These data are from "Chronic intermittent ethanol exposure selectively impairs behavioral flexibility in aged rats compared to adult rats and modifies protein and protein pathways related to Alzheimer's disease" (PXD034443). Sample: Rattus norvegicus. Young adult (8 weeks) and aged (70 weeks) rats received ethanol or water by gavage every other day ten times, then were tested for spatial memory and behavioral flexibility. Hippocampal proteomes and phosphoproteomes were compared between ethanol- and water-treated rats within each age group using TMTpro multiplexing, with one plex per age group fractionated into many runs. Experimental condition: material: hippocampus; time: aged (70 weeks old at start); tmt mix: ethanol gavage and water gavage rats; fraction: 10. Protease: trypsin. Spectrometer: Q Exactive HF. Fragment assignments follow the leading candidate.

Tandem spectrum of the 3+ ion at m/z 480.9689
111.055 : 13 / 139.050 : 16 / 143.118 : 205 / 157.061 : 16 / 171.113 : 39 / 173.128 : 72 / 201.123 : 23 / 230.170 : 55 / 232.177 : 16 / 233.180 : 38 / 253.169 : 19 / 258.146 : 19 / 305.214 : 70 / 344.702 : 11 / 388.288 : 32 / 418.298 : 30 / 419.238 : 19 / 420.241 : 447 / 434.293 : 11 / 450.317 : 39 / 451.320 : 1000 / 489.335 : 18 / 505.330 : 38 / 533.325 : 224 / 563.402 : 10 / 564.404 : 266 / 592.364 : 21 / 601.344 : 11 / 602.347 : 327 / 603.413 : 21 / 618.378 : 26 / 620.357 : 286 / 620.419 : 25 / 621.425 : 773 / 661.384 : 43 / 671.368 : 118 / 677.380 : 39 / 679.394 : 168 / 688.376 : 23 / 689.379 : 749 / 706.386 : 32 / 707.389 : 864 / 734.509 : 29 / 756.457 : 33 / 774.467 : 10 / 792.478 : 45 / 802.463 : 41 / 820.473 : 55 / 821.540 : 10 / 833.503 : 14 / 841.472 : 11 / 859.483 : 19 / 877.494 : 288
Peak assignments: y1 451.32, y2 564.40, y3 621.43, y4 734.51, y5 821.54, b1 420.24, b2 533.33, b3 620.36, b4 707.39, b5 820.47, b6 877.49, y1-NH3 434.29, y3-H2O 603.41, b3-H2O 602.35, b4-H2O 689.38, b5-H2O 802.46, b6-H2O 859.48, a2 505.33, a3 592.36, a4 679.39, a5 792.48, int. IG-CO 143.12, int. IG 171.11, int. IS-CO 173.13, int. IS 201.12, int. SIG 258.15, whole tag 305.21
Likeliest peptide: (+304.21)-DISSIGLK(+304.21)
Reliability: high, 99%
Modifications: a TMTpro tag on the N-terminus and a TMTpro tag on K8
Matched intensity: 89%
From protein: Cullin-associated NEDD8-dissociated protein 1 (Cand1, P97536)
Location: 104-111
Organism: Rattus norvegicus
Observed mass: 1439.885 Da
Stretches of unproven order: none